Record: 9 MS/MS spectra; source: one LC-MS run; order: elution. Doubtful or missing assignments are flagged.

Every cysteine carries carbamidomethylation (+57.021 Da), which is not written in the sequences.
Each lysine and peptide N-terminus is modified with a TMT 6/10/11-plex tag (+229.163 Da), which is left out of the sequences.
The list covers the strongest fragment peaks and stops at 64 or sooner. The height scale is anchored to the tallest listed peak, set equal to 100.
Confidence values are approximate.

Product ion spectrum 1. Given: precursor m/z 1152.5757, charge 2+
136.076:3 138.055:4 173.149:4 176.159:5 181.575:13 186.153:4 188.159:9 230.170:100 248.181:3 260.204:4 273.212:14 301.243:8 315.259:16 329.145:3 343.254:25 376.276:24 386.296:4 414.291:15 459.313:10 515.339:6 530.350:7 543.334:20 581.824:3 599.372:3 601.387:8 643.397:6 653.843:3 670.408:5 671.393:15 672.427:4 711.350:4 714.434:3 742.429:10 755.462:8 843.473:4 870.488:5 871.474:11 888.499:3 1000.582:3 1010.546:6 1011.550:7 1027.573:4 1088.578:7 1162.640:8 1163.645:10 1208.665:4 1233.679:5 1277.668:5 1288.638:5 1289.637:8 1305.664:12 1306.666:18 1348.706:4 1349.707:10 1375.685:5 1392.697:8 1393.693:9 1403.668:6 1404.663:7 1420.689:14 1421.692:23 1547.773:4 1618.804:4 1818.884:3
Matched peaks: Imm-Y = 136.076, whole tag = 230.170, a1 = 315.259, AEQ internal = 329.145, b1 = 343.254, y1 = 376.276, a2 = 386.296, b2 = 414.291, a3 = 515.339, b3 = 543.334, a4 = 643.397, b4 = 671.393, a5 = 714.434, b5 = 742.429, a6 = 843.473, b6 = 871.474, b7-NH3 = 1010.546, b7-NH3+i = 1011.550, b7 = 1027.573, a9 = 1277.668, b9-NH3 = 1288.638, b9-NH3+i = 1289.637, b9 = 1305.664, b9+i = 1306.666, a10 = 1392.697, a10+i = 1393.693, b10-NH3 = 1403.668, b10-NH3+i = 1404.663, b10 = 1420.689, b10+i = 1421.692
Ranking:
  LAEQAERYDDM(ox)ASAMK isolated at M+1 [55%]
  LAEQAERYDDMASAM(ox)K isolated at M+1 [40%]
The site of the modification is ambiguous.

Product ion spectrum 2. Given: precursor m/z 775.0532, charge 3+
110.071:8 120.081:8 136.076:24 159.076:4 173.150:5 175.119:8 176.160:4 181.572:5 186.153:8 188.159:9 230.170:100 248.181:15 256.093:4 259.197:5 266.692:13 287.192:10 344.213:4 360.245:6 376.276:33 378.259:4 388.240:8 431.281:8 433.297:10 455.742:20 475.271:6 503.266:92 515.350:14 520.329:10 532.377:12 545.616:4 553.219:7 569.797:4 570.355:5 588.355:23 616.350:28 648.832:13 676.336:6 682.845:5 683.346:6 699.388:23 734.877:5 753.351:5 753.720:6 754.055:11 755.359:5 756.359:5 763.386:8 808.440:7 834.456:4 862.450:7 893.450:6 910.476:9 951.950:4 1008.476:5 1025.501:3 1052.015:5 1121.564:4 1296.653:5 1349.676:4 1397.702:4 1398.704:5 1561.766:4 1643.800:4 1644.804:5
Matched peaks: Imm-Y = 136.076, TG internal = 159.076, whole tag = 230.170, a1 = 259.197, y2(2+) = 266.692, b1 = 287.192, a2 = 360.245, y1 = 376.276, b2 = 388.240, y4(2+) = 455.742, a3 = 475.271, b3 = 503.266, y2-NH3 = 515.350, y2 = 532.377, y6(2+) = 569.797, a4 = 588.355, b4 = 616.350, y8(2+) = 648.832, b5-CH4SO = 699.388, parent-CH4SO(3+) = 753.720, parent-CH4SO(3+)+i = 754.055, b5 = 763.386, b6-CH4SO = 862.450, y4-NH3 = 893.450, y4 = 910.476, y5-NH3 = 1008.476, y5 = 1025.501, y6-NH3 = 1121.564, y8 = 1296.653, b11-CH4SO = 1349.676, y9 = 1397.702, y9+i = 1398.704, y11-CH4SO = 1643.800, y11-CH4SO+i = 1644.804
Ranking:
  GTDIM(ox)YTGTLDCW(diox)RK [90%]

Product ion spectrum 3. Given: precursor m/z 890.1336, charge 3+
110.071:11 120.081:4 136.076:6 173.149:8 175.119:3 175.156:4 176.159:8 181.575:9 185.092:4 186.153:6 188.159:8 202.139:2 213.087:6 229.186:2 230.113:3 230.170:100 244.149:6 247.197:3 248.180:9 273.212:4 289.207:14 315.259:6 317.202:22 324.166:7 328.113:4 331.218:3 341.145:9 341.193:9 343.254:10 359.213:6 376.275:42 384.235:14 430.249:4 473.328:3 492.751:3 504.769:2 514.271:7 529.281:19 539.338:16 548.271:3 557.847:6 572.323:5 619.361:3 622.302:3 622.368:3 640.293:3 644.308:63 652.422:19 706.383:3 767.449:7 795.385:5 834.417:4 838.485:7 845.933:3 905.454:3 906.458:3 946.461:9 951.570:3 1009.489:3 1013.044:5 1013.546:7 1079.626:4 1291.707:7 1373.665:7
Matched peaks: Imm-Y = 136.076, PD-CO internal = 185.092, PD internal = 213.087, whole tag = 230.170, a1 = 289.207, b1 = 317.202, PDD internal = 328.113, PDQ internal = 341.145, y1 = 376.275, b3 = 529.281, y2 = 539.338, PDQLAD internal = 640.293, b4 = 644.308, y3 = 652.422, y4 = 767.449, b12(2+) = 795.385, y5 = 838.485, y6 = 951.570, y15(2+) = 1013.044, y15(2+)+i = 1013.546, y7 = 1079.626, y9 = 1291.707
Ranking:
  SPDDP(ox)SRYITPDQLADLYK [35%]
  SPDDPSRYITP(ox)DQLADLYK [15%]
The site of the modification is ambiguous.

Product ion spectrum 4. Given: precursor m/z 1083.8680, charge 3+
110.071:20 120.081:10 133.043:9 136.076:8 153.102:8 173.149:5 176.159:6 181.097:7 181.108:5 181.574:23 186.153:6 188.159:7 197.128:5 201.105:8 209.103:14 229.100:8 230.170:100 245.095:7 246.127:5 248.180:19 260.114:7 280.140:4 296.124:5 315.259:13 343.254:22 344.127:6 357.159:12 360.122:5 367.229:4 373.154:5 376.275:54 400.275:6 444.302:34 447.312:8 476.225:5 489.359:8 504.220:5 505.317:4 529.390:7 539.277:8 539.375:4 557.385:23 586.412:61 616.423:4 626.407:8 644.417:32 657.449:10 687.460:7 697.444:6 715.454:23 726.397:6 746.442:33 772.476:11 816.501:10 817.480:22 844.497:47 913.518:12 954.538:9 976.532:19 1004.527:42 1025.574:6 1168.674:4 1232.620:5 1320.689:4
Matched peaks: Imm-H = 110.071, Imm-F = 120.081, Imm-C(cam) = 133.043, AH-CO internal = 181.108, PM-CO internal = 201.105, AH internal = 209.103, PM internal = 229.100, whole tag = 230.170, PM(ox) internal = 245.095, AHA internal = 280.140, a1 = 315.259, b1 = 343.254, PMQ internal = 357.159, PM(ox)D internal = 360.122, y1 = 376.275, b2 = 444.302, y2 = 489.359, a3 = 529.390, b3-H2O = 539.375, b3 = 557.385, y3 = 586.412, a4 = 616.423, b4-H2O = 626.407, b4 = 644.417, a5 = 687.460, b5-H2O = 697.444, b5 = 715.454, y4 = 746.442, a6 = 816.501, y5 = 817.480, b6 = 844.497, y6 = 954.538, a7 = 976.532, b7 = 1004.527, y7 = 1025.574, b9 = 1232.620, y10-CH4SO = 1320.689
Ranking:
  LTISAECPMQLEDFPM(ox)DAHACPLK isolated at M+1 [90%]

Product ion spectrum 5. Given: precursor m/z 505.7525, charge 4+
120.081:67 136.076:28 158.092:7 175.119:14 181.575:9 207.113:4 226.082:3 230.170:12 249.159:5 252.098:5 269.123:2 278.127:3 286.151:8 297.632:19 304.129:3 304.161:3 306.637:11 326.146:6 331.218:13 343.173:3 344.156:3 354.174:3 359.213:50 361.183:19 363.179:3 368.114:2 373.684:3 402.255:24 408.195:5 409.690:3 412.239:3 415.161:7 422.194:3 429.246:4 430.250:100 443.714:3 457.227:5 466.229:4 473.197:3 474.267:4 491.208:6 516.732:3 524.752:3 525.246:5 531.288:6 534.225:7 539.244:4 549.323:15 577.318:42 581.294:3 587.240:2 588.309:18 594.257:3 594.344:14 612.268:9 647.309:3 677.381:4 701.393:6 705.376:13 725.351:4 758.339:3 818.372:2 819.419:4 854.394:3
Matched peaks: none made
Ranking: unknown

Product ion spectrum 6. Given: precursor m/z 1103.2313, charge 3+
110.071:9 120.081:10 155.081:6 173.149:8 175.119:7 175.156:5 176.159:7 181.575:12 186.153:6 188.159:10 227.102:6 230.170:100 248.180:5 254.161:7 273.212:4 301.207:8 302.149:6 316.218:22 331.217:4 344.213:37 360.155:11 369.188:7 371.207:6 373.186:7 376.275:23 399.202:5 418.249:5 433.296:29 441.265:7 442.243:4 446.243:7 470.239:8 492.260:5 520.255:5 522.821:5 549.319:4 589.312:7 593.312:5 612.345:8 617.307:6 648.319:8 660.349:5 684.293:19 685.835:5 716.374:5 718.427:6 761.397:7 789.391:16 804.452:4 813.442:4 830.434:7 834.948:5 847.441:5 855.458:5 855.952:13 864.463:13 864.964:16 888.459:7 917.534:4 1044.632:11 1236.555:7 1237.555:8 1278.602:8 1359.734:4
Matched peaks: Imm-F = 120.081, whole tag = 230.170, PGF internal = 302.149, a1 = 316.218, b1 = 344.213, DPR internal = 369.188, PGFA internal = 373.186, y1 = 376.275, PPGF internal = 399.202, y2 = 433.296, b2 = 441.265, PPGFA internal = 470.239, PGFAF internal = 520.255, y8(2+) = 522.821, PPGFAF internal = 617.307, PRDAED internal = 684.293, y5 = 718.427, b6 = 813.442, y14-H2O(2+) = 855.458, y14-NH3(2+) = 855.952, y14(2+) = 864.463, y14(2+)+i = 864.964, y8 = 1044.632, y11 = 1359.734
Ranking:
  NPPGFAFVEFEDPRDAEDAVRGLDGK isolated at M+1 [90%]

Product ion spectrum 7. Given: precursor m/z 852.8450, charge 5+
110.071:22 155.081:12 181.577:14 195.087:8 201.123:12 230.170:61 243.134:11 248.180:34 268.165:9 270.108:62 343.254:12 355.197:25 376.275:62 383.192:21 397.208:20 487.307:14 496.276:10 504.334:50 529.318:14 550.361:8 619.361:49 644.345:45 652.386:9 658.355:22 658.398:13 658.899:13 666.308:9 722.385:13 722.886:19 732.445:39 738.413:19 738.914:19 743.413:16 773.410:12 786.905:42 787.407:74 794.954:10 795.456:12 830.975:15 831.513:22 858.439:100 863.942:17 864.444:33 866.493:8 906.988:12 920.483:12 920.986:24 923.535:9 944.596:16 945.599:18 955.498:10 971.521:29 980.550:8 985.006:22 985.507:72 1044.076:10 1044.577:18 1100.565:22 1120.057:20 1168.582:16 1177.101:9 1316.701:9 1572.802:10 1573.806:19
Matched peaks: Imm-H = 110.071, whole tag = 230.170, b1 = 343.254, y1 = 376.275, b3 = 529.318, y8(2+) = 550.361, b4 = 644.345, y10(2+) = 658.398, y10(2+)+i = 658.899, y11(2+) = 738.413, y11(2+)+i = 738.914, b5 = 743.413, y12(2+) = 794.954, y12(2+)+i = 795.456, b6 = 858.439, b7 = 971.521, y18(2+) = 1044.076, y18(2+)+i = 1044.577, b8 = 1100.565
Ranking:
  LADDVDLEQVAN(deam)ETHGHVGADLAALCSEAALQAIRK [50%]
  LADDVDLEQ(deam)VANETHGHVGADLAALCSEAALQAIRK [15%]
  LADDVDLEQVANETHGHVGADLAALCSEAALQAIRK isolated at M+1 [10%]

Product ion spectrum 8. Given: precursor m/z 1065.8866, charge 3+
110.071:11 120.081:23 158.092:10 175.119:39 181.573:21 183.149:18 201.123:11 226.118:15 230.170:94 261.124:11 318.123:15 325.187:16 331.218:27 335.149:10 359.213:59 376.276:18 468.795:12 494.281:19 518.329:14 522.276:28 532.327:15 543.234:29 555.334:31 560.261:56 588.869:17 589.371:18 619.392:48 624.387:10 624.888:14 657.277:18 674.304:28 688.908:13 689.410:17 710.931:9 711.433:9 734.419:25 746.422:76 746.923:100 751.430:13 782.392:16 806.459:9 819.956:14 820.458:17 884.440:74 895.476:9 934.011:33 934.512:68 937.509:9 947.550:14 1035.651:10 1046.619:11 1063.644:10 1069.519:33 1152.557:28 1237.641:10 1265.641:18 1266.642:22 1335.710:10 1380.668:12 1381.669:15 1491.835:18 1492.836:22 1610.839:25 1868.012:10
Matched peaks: Imm-F = 120.081, y1-NH3 = 158.092, y1 = 175.119, QP internal = 226.118, whole tag = 230.170, y2-NH3 = 318.123, PIN internal = 325.187, y2 = 335.149, b8(2+) = 532.327, y4-NH3 = 543.234, b3 = 555.334, y4 = 560.261, b9(2+) = 588.869, b9(2+)+i = 589.371, b10(2+) = 624.387, b10(2+)+i = 624.888, y5-NH3 = 657.277, y5 = 674.304, b11(2+) = 688.908, b11(2+)+i = 689.410, b4 = 711.433, b12(2+) = 746.422, b12(2+)+i = 746.923, b5-NH3 = 751.430, b13(2+) = 819.956, b13(2+)+i = 820.458, y7 = 884.440, b15(2+) = 934.011, b15(2+)+i = 934.512, b7-NH3 = 947.550, a8 = 1035.651, b8-NH3 = 1046.619, b8 = 1063.644, y9 = 1069.519, y10-CH4SO = 1152.557, y11-CH4SO = 1265.641, y11-CH4SO+i = 1266.642, y12-CH4SO = 1380.668, y12-CH4SO+i = 1381.669, b12 = 1491.835, b12+i = 1492.836
Ranking:
  PIDRGPVVLAEDFLDIM(ox)GQPINPQCR [99%]

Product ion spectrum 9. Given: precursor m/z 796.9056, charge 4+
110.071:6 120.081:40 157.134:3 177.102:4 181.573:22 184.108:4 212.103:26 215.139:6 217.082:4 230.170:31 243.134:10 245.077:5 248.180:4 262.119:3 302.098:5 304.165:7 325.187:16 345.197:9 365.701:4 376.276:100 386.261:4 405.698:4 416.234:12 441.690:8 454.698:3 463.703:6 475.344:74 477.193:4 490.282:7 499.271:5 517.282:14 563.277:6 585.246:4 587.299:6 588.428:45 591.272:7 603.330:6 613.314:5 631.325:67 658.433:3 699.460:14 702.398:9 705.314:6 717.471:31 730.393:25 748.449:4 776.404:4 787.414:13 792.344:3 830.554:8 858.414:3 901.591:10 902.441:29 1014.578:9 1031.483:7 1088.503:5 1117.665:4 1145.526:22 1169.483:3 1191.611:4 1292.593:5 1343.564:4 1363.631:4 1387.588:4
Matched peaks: none made
Ranking: no confident match

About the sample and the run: Sample species: Mus musculus. Recorded for this sample: strain: C57BL/6J background; material: hippocampus; time: postnatal day 20; extract: total proteome (phospho-enrichment flow-through), high-pH reversed-phase fraction; tmt mix: 5 control and 5 Ndr1/2 double knockout hippocampi; fraction: high-pH fraction 4. The enzyme used for digestion was trypsin. The instrument in this experiment was Orbitrap Eclipse; ions were fragmented by HCD.